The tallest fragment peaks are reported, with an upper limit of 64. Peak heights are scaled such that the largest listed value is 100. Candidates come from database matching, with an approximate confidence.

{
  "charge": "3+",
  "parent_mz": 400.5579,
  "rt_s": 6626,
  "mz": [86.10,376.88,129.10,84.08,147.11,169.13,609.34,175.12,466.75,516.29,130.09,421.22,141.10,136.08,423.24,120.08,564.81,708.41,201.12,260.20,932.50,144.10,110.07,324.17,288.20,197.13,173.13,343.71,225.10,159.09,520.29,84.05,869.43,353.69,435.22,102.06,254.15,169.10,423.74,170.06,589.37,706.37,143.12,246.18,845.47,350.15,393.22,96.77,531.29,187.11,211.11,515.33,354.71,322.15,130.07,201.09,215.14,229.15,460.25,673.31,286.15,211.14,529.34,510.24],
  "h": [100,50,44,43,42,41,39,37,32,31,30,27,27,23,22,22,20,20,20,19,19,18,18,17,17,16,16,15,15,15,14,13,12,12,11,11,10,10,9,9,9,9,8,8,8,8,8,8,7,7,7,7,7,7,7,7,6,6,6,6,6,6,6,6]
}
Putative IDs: {"APVSHVWYLK": "almost certain"}
Modifications: none
Precursor error: +1.7 ppm
Matched intensity: 68%
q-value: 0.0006
Measured neutral mass: 1198.652 Da
Termini: one end was not made by the enzyme
Peaks accounted for:
m/z 84.08: immonium K-NH3
m/z 86.10: immonium L/I
m/z 110.07: immonium H
m/z 129.10: y1-H2O
m/z 130.09: y1-NH3
m/z 136.08: immonium Y
m/z 141.10: a2
m/z 147.11: y1
m/z 159.09: immonium W
m/z 169.10: b2
m/z 169.13: int(PV-CO)
m/z 187.11: int(VS)
m/z 197.13: int(PV)
m/z 225.10: int(SH)
m/z 260.20: y2
m/z 286.15: int(VW)
m/z 322.15: int(WY-CO)
m/z 324.17: int(VSH)
m/z 350.15: int(WY)
m/z 354.71: y5²⁺
m/z 376.88: y9³⁺
m/z 421.22: int(PVSH)
m/z 466.75: y7²⁺
m/z 510.24: int(SHVW)
m/z 516.29: y8²⁺
m/z 520.29: int(PVSHV)
m/z 564.81: y9²⁺
m/z 609.34: y4
m/z 706.37: int(PVSHVW)
m/z 708.41: y5
m/z 845.47: y6
m/z 932.50: y7

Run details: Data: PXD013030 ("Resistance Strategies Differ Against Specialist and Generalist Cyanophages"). Enzyme used for proteolysis: trypsin. Precursors were fragmented using HCD; instrument: Q Exactive.